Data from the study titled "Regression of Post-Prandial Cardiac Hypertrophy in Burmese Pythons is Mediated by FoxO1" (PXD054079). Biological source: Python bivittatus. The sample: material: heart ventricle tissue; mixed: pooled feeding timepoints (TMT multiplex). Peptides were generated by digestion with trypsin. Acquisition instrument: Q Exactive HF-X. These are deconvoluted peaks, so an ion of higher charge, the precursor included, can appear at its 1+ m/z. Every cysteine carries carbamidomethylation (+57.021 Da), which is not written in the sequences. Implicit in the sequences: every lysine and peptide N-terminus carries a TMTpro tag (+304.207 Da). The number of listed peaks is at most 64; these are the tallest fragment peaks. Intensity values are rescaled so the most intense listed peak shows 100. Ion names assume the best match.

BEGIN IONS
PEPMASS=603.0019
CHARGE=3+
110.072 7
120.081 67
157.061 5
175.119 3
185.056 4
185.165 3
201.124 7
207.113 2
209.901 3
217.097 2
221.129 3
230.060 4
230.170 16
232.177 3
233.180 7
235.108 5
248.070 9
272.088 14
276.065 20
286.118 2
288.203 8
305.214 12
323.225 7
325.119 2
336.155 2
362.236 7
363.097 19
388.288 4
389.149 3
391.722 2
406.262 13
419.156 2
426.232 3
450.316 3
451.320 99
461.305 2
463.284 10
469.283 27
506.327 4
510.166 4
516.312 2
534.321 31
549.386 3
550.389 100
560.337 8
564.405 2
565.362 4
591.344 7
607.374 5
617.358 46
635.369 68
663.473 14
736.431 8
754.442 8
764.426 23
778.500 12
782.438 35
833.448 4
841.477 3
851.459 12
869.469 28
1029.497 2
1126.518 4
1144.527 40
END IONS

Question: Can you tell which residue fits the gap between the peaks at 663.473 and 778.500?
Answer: Gap: 115.027 | Match: aspartate (D) | Residue mass: 115.027

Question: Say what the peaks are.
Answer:
550.389 → y2
451.320 → y1
635.369 → b4
120.081 → imm F
617.358 → b4-18
1144.527 → b8
782.438 → b5
534.321 → b3
869.469 → b6
764.426 → b5-18
276.065 → internal CD
363.097 → internal SCD
663.473 → y3
778.500 → y4
851.459 → b6-18
305.214 → intact tag
463.284 → b2
248.070 → internal SC
754.442 → a5
362.236 → b1
607.374 → a4
235.108 → internal FS
510.166 → internal FSCD
1126.518 → b8-18
230.060 → internal SC-18
506.327 → a3
389.149 → internal CDI
841.477 → a6
516.312 → b3-18
217.097 → internal FS-18
1029.497 → b7
336.155 → internal TFS
207.113 → internal FS-28

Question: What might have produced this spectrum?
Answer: GTATFSCDIVK - very strong

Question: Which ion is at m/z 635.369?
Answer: That's b4 at m/z 635.369, in other words the first 4 residues (GTAT), charge 1+.

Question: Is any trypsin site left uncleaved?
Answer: No missed sites.

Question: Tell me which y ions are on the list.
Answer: y1, y2, y3 and y4.